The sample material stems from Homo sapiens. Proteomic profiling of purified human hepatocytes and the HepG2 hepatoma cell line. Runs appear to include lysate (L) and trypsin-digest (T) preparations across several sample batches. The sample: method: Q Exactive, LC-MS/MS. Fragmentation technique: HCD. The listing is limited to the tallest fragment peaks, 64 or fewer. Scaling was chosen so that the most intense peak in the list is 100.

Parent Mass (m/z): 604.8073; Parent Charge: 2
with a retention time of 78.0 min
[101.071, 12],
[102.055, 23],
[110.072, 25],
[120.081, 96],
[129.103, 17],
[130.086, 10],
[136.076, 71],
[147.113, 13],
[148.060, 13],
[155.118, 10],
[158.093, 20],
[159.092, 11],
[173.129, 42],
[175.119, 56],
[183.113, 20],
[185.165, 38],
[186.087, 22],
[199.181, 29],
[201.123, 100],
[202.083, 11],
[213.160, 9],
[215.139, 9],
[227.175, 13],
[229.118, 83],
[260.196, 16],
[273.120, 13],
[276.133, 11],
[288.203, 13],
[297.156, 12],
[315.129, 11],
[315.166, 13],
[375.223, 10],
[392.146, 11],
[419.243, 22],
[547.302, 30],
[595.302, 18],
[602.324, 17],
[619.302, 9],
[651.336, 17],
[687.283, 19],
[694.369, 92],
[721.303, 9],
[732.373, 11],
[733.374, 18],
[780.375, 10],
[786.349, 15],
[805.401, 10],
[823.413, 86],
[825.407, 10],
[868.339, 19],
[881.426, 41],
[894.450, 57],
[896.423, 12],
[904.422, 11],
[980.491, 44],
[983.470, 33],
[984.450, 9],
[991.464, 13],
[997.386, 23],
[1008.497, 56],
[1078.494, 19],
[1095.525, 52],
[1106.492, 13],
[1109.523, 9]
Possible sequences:
  LSNAEFQMLR	high
Explained intensity: 55%; Backbone bonds with an ion: 9 of 9; Organism: Homo sapiens; Observed mass: 1207.600 Da
Annotation:
[101.071, 12] imm. Q,
[102.055, 23] imm. E,
[110.072, 25] unknown,
[120.081, 96] imm. F,
[129.103, 17] unknown,
[130.086, 10] unknown,
[136.076, 71] unknown,
[147.113, 13] unknown,
[148.060, 13] unknown,
[155.118, 10] unknown,
[158.093, 20] y1-NH3,
[159.092, 11] unknown,
[173.129, 42] a2,
[175.119, 56] y1,
[183.113, 20] b2-H2O,
[185.165, 38] unknown,
[186.087, 22] internal-NA,
[199.181, 29] unknown,
[201.123, 100] b2,
[202.083, 11] internal-SN,
[213.160, 9] unknown,
[215.139, 9] unknown,
[227.175, 13] unknown,
[229.118, 83] unknown,
[260.196, 16] unknown,
[273.120, 13] internal-SNA,
[276.133, 11] internal-FQ,
[288.203, 13] y2,
[297.156, 12] b3-H2O,
[315.129, 11] internal-NAE,
[315.166, 13] b3,
[375.223, 10] unknown,
[392.146, 11] unknown,
[419.243, 22] y3,
[547.302, 30] y4,
[595.302, 18] unknown,
[602.324, 17] unknown,
[619.302, 9] unknown,
[651.336, 17] unknown,
[687.283, 19] unknown,
[694.369, 92] y5,
[721.303, 9] unknown,
[732.373, 11] unknown,
[733.374, 18] unknown,
[780.375, 10] unknown,
[786.349, 15] unknown,
[805.401, 10] y6-H2O,
[823.413, 86] y6,
[825.407, 10] unknown,
[868.339, 19] unknown,
[881.426, 41] unknown,
[894.450, 57] y7,
[896.423, 12] unknown,
[904.422, 11] unknown,
[980.491, 44] unknown,
[983.470, 33] unknown,
[984.450, 9] unknown,
[991.464, 13] y8-NH3,
[997.386, 23] unknown,
[1008.497, 56] y8,
[1078.494, 19] y9-NH3,
[1095.525, 52] y9,
[1106.492, 13] unknown,
[1109.523, 9] unknown